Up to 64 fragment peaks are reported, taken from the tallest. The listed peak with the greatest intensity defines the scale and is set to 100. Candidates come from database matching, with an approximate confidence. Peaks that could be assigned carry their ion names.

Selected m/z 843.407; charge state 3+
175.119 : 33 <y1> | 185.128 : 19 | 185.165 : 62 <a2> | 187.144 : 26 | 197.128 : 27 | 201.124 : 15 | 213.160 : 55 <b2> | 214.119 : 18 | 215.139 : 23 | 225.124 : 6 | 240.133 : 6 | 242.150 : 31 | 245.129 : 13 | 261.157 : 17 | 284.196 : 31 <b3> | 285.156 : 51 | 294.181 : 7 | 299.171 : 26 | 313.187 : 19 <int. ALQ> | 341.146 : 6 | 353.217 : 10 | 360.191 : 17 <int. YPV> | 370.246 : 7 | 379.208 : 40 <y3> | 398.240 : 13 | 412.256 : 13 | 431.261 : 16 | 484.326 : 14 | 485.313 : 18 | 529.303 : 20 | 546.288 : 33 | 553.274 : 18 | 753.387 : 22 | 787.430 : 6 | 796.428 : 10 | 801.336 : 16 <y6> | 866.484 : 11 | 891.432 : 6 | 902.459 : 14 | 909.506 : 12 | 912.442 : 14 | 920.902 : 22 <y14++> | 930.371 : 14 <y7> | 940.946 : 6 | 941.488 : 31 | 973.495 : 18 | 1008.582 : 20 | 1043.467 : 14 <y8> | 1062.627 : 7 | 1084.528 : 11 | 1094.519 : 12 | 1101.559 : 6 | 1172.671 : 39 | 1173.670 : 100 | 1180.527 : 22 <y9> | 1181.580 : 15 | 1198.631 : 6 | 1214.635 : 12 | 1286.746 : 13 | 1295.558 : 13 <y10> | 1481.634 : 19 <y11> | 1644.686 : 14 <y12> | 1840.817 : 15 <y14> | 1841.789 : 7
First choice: VIALQYPVYWDHLEFC[+57.0215]DGFR (confidence 99%)
PTMs: carbamidomethylation on C16
Chemical formula: C120H166N28O31S
Explained intensity: 32%
Cleavages seen: 12 of 19
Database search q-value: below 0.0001
Precursor neutral mass: 2527.199 Da

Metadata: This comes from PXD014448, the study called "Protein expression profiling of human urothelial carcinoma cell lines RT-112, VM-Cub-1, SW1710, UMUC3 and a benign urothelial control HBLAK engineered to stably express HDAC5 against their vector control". Source species: Homo sapiens. Conditions of this sample: strain: RT-112; material: cultured cells; genotype: empty vector control; health: urothelial carcinoma; medium: DMEM GlutaMAX with 10% fetal calf serum. Proteins were proteolysed with trypsin. Data were collected with HCD fragmentation on Q Exactive.